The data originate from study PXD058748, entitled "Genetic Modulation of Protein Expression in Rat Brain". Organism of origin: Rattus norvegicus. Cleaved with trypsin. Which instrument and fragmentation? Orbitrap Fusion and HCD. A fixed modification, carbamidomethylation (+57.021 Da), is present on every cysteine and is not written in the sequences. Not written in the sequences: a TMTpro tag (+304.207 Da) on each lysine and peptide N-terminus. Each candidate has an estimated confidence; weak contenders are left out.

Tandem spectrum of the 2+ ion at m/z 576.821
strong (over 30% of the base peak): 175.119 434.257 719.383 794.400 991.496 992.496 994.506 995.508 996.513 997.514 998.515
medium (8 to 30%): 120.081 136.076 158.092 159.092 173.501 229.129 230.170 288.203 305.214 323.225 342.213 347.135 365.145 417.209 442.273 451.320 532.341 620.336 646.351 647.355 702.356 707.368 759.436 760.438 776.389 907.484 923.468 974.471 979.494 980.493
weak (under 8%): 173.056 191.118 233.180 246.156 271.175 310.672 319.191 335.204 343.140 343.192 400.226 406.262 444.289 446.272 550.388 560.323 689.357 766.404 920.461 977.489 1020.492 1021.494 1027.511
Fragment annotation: {"y1-NH3": 158.092, "W immonium": 159.092, "y1": 175.119, "y2-NH3": 229.129, "y2": 246.156, "intact tag": 305.214, "y3-NH3": 342.213, "a1": 406.262, "b1": 434.257, "y4": 446.272, "b2": 620.336, "b3-H2O": 689.357, "y6-NH3": 702.356, "b3": 707.368, "y6": 719.383, "a4": 766.404, "b4-H2O": 776.389, "b4": 794.400, "b5": 907.484}
Sequence: EWSSLAR
Conf.: 0.99
PTMs: only the fixed ones | Elemental formula: C45[13C]7H82N12[15N]2O15 | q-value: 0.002 | Protein: AMP deaminase 3 (Ampd3, O09178) | Residues: 447-453 | Protein's organism: Rattus norvegicus | Observed mass: 1151.627 Da | Order not fixed by the main ion series: none